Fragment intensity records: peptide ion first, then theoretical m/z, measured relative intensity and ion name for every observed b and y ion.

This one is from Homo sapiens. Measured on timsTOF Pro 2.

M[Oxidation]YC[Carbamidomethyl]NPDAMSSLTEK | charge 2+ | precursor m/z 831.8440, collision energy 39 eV
311.106 69 b2
377.203 71 y3
471.137 74 b3
490.287 55 y4
577.319 36 y5
585.180 58 b4
664.351 100 y6
682.232 55 b5
795.392 48 y7
797.259 57 b6
866.429 34 y8
868.296 67 b7
981.456 91 y9
999.337 34 b8
1078.509 25 y10
1086.369 49 b9
1192.551 13 y11
1352.582 84 y12

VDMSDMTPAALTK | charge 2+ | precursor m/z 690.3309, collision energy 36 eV
215.103 72 b2
361.245 97 y3
432.282 98 y4
433.175 100 b4
503.319 25 y5
600.372 71 y6
679.243 28 b6
701.419 84 y7
780.290 58 b7
832.460 52 y8
947.487 78 y9
1019.417 47 b10
1034.519 68 y10
1165.559 11 y11
1280.586 49 y12

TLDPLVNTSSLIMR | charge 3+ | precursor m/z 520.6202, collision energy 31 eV
306.159 38 y2
330.166 70 b3
419.243 65 y3
427.219 100 b4
532.328 34 y4
540.303 73 b5
619.360 71 y5
639.371 38 b6
706.392 49 y6
807.439 40 y7
921.482 46 y8
1020.551 26 y9

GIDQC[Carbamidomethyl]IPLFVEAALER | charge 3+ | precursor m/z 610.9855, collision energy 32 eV
417.246 41 y3
467.753 46 y8²⁺
488.283 100 y4
559.320 54 y5
574.229 34 b5
687.313 35 b6
688.362 66 y6
784.366 30 b7
787.431 67 y7
897.450 25 b8
934.499 35 y8
1044.518 36 b9
1047.583 38 y9
1144.636 17 y10

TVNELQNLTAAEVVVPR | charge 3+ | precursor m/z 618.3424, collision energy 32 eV
272.172 25 y2
285.192 39 y5²⁺
315.166 43 b3
371.240 72 y3
420.751 18 y8²⁺
444.209 20 b4
470.309 100 y4
557.293 30 b5
569.377 70 y5
685.352 28 b6
698.420 85 y6
769.457 91 y7
799.394 47 b7
840.494 53 y8
912.479 21 b8
941.541 25 y9
1013.526 21 b9
1084.563 18 b10
1155.600 44 b11
1168.668 18 y11

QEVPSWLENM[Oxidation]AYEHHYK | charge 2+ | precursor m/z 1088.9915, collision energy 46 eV
357.177 96 b3
447.235 62 y3
713.337 100 y5
876.400 21 y6
969.468 49 b8
1230.546 44 b10

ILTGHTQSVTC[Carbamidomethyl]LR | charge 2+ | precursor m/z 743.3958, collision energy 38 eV
448.234 43 y3
522.303 85 b5
549.281 62 y4
648.350 51 y5
735.382 100 y6
751.410 96 b7
838.442 63 b8
863.440 50 y7
937.510 8 b9
964.488 63 y8
1101.547 33 y9
1158.568 44 y10
1259.616 67 y11